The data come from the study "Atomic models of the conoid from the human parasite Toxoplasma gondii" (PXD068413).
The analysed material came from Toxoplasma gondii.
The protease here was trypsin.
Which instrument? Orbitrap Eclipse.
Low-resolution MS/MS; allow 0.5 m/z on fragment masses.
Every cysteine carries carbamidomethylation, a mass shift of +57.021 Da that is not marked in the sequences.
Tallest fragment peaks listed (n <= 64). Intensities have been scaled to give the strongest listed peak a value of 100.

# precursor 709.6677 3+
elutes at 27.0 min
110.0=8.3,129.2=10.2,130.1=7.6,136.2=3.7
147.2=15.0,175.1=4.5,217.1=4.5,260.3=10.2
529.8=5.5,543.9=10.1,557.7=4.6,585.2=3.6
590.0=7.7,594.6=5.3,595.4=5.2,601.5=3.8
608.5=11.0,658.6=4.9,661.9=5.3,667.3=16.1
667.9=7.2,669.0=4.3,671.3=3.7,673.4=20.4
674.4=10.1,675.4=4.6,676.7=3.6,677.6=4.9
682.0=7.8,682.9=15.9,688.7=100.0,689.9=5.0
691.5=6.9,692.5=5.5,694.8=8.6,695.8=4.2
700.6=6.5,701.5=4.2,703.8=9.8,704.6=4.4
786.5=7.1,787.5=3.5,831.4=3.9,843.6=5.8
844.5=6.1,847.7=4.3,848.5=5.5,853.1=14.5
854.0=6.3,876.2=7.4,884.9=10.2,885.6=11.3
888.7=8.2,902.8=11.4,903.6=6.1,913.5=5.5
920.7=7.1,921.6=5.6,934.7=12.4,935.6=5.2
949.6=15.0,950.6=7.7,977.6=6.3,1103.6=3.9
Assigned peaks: 110.0 is imm(H), 129.2 is y1-H2O, 136.2 is imm(Y), 147.2 is y1, 260.3 is y2, 543.9 is b9²⁺, 590.0 is y10²⁺, 601.5 is y6-NH3, 608.5 is b10²⁺, 673.4 is b6, 674.4 is b6 13C, 682.0 is b11²⁺, 703.8 is parent-H2O³⁺, 786.5 is b7, 787.5 is b7 13C, 884.9 is b15²⁺, 934.7 is b16²⁺, 949.6 is b8, 950.6 is b8 13C
Possible identities:
  TREGNDLYHEM[+15.9949]M[+15.9949]TTGVIK (prob. 0.99)
Molecular formula: C88H143N25O32S2 | Matched intensity: 33% | Observed mass: 2125.981 Da